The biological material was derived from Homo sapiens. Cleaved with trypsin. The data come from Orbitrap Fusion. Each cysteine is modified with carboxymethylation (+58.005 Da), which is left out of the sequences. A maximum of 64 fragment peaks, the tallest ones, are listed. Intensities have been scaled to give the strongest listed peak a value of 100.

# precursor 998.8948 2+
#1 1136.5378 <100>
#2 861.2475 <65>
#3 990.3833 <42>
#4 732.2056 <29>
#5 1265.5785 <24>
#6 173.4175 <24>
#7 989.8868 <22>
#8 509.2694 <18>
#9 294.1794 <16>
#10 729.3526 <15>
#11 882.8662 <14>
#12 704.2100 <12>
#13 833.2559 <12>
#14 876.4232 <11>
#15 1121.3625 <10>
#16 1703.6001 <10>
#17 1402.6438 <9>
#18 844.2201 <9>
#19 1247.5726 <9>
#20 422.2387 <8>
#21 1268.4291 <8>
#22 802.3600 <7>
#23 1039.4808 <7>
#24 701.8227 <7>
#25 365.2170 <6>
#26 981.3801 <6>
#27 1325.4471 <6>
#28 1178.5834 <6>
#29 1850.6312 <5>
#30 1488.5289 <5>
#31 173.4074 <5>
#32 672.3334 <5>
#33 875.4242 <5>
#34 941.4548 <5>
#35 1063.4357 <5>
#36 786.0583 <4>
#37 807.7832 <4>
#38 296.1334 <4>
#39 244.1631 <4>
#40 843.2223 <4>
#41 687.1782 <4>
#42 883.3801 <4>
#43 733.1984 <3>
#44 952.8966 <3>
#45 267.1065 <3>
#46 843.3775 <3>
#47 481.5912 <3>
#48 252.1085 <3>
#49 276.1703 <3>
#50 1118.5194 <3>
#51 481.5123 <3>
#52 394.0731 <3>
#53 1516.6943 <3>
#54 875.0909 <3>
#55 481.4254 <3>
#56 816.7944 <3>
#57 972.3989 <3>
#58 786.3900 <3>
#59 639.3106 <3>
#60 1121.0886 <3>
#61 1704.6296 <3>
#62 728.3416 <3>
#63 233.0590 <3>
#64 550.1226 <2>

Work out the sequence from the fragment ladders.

The neutral mass calculated from the precursor m/z 998.8948 and charge 2+ is 1995.775 Da.

y series, reading in from the C-terminus, initial value water plus a proton (19.018):
y2 294.1794: +275.1616 = a mass that would fit F + K
y3 365.2170: +71.0376 = A
y4 422.2387: +57.0217 = G
y5 509.2694: +87.0307 = S
y6 672.3334: +163.0640 = Y
y7 729.3526: +57.0192 = G
y8 876.4232: +147.0706 = F
y9 1039.4808: +163.0576 = Y
y10 1136.5378: +97.0570 = P
y11 1265.5785: +129.0407 = E
y12 1402.6438: +137.0653 = H
y13 1516.6943: +114.0505 = N
How far from the last y ion to MH+? 480.09 = a gap, not read here

b-ion ladder, read starting at the N-terminus, from a single proton (1.007):
b2 233.0590: +232.0517 = a mass that would fit A + C(+58.01)
b3 394.0731: +161.0141 = C(+58.01)
b 732.2056: +338.1325 = a gap, not read here
b 861.2475: +129.0419 = E
b 1121.3625: +260.1150 = a mass that would fit L/I + M(+15.99), or P + Y
b 1268.4291: +147.0666 = F
b 1325.4471: +57.0180 = G
b 1703.6001: +378.1530 = a gap, not read here
Subtract the last b ion from the whole peptide (MH+, less water): 275.17 = a mass that would fit F + K

Across the two ladders, b 394.0731 to the complement of y 1516.6943: 87.02 = S

Combined: [gap 232.0517]CSNHEPYFGYSGA[gap 275.1616]. These steps give only the mass of each gap.

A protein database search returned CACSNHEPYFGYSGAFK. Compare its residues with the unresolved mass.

Gap 232.0517 -> C[+58.0055]A (232.052)
Gap 275.1616 -> FK (275.163)
The whole peptide comes to 1995.777 Da, against 1995.775 measured.

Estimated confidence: 0.99
Ion assignments: 294.1794 -> y2+; 365.2170 -> y3+; 422.2387 -> y4+; 509.2694 -> y5+; 672.3334 -> y6+; 729.3526 -> y7+; 876.4232 -> y8+; 1039.4808 -> y9+; 1136.5378 -> y10+; 1265.5785 -> y11+; 1402.6438 -> y12+; 701.8227 -> y12++; 1516.6943 -> y13+; 802.3600 -> y14++; 882.8662 -> y15++; 233.0590 -> b2+; 394.0731 -> b3+; 732.2056 -> b6+; 861.2475 -> b7+; 1121.3625 -> b9+; 1268.4291 -> b10+; 1325.4471 -> b11+; 816.7944 -> b14++; 1703.6001 -> b15+; 276.1703 -> y2-H2O+; 1118.5194 -> y10-H2O+; 1247.5726 -> y11-H2O+; 844.2201 -> b7-NH3+; 807.7832 -> b14-H2O++; 704.2100 -> a6+; 833.2559 -> a7+; 989.8868 -> prec-H2O++; 990.3833 -> prec-NH3++; 252.1085 -> internal-NH; 267.1065 -> internal-HE